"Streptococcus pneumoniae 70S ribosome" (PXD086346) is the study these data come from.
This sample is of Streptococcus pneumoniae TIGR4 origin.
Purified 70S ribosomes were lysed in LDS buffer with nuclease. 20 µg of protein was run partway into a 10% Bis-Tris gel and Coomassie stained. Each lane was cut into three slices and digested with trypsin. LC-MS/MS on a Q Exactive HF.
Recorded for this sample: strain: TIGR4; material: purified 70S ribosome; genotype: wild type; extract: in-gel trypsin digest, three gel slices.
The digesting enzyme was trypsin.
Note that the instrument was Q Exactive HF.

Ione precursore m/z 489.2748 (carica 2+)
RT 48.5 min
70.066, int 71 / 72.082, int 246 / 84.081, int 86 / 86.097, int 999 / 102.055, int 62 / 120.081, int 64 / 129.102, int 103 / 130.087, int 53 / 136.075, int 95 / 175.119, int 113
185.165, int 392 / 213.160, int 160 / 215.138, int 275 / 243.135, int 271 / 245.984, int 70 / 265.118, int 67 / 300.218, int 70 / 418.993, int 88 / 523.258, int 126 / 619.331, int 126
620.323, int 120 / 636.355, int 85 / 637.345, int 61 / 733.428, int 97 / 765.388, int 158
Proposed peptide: VLEIYNAR
How sure: 98%
Other contenders: none in contention
Molecular formula: C44H72N12O13
Calculated mass: 976.5342 Da
Precursor error: +0.9 ppm
Explained intensity: 71%
Backbone bonds with an ion: 3 of 7
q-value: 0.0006
From protein: Transketolase, C-terminal subunit (SP_2127, A0A0H2US23)
Residues: 303-310
What each peak is:
72.082 imm. V
86.097 imm. L/I
102.055 imm. E
136.075 imm. Y
175.119 y1
185.165 a2
213.160 b2
215.138 int(LE-CO)
243.135 int(LE)
523.258 y4
765.388 y6